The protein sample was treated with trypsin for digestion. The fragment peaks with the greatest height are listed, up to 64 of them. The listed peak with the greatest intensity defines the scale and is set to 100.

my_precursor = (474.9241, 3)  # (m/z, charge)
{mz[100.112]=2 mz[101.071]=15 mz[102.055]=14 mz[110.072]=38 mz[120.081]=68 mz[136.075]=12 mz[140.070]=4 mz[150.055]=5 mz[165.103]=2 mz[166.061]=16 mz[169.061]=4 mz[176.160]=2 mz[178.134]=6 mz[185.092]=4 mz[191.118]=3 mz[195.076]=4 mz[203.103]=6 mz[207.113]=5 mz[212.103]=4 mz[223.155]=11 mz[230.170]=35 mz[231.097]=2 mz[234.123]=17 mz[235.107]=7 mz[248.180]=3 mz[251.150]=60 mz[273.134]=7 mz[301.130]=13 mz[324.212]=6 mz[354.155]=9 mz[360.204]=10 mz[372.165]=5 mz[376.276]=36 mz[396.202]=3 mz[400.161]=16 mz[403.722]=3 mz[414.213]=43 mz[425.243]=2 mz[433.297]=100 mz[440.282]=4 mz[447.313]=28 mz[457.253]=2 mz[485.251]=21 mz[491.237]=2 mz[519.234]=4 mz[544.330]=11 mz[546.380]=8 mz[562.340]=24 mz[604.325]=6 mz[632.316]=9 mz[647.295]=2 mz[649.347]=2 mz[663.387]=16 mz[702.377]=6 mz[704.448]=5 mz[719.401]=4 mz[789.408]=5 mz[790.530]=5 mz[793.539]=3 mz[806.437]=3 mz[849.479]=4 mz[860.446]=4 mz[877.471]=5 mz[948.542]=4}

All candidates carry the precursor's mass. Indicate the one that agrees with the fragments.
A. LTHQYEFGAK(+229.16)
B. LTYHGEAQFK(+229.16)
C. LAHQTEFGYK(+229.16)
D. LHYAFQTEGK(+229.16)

D, sequence LHYAFQTEGK(+229.16).

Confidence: 99%
Fragment matches: 101.071 imm Q; 102.055 imm E; 110.072 imm H; 120.081 imm F; 136.075 imm Y; 203.103 internal-TE-CO; 207.113 internal-YA-CO; 223.155 a2; 230.170 whole tag; 231.097 internal-TE; 234.123 b4-H2O++; 235.107 internal-YA; 251.150 b2; 273.134 internal-HY-CO; 301.130 internal-HY; 372.165 internal-HYA; 376.276 y1; 396.202 b3-H2O; 414.213 b3; 433.297 y2; 457.253 a4; 485.251 b4; 519.234 internal-HYAF; 544.330 y3-H2O; 562.340 y3; 604.325 a5; 632.316 b5; 663.387 y4